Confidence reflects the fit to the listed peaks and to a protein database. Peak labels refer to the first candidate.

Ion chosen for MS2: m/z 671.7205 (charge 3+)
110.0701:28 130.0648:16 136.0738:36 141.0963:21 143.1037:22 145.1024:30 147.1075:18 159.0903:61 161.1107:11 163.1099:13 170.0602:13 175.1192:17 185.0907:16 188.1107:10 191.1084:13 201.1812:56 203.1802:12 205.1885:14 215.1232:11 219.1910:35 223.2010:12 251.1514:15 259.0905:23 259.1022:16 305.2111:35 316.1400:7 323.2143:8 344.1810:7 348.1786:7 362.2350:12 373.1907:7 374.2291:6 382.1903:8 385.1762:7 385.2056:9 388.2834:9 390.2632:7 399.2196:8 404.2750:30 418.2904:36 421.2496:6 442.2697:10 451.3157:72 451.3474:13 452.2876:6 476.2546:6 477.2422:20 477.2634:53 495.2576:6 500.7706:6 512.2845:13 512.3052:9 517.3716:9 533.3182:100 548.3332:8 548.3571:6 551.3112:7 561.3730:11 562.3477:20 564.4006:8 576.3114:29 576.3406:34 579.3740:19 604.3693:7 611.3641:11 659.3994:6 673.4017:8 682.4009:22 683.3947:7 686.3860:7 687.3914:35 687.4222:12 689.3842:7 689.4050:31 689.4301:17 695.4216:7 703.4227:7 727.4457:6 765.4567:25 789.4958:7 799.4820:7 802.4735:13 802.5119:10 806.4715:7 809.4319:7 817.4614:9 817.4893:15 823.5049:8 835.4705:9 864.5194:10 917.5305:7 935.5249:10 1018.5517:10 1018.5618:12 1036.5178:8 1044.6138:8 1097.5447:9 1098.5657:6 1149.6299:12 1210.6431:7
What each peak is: y1 +K(+304.21) at 451.3157 | y2 +Q at 579.3740 | y3 +W at 765.4567 | y4 +V at 864.5194 | b1 +(+304.21)-I at 418.2904 | b2 +D at 533.3182 | b4 +PG at 687.3914 | b6 +FT at 935.5249 | b8 +TL at 1149.6299 | y2-NH3 at 562.3477 | y9-H2O^2 at 683.3947 | b7-H2O at 1018.5517 | a4 at 659.3994 | Imm-W at 159.0903 | tag ion at 305.2111
ID: (+304.21)-IDPGFTTLVWQK(+304.21), 0.99
PTMs: an iTRAQ 8-plex tag on the N-terminus and an iTRAQ 8-plex tag on K12
Chemical formula: C81[13C]14H149N21[15N]2O24
Explained intensity: 29%
Cleavages seen: 8 of 11

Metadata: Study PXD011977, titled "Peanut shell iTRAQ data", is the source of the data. Biological source: Arachis hypogaea. Recorded for this sample: run type: fraction series; material: shell; extract: high-pH reversed-phase peptide fraction; itraq channels: mixed treatment conditions. The digestion used trypsin. Instrument for these spectra: TripleTOF 5600.